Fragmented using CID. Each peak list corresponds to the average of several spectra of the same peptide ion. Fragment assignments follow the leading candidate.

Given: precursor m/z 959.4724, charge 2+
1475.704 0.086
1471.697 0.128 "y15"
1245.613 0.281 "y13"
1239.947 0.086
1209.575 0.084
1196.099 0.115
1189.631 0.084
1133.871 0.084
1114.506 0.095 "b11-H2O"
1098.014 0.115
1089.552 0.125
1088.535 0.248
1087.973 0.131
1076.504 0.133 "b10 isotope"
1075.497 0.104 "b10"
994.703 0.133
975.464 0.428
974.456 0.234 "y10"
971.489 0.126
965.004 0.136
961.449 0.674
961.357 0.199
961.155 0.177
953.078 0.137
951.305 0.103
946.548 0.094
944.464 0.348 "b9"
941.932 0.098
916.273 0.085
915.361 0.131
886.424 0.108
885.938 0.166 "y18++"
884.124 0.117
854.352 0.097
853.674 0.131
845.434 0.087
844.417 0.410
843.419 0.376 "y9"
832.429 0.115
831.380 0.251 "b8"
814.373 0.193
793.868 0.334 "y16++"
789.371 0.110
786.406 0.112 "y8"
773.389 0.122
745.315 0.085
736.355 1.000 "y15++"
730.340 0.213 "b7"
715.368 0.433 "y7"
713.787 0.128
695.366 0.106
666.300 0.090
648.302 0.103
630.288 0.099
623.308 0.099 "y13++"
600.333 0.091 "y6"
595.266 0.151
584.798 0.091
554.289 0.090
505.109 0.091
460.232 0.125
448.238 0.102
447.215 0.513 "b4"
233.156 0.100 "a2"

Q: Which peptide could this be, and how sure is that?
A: FIADPEGTIMGAN[Deamidated]GLTGPR
Probability correct: 99%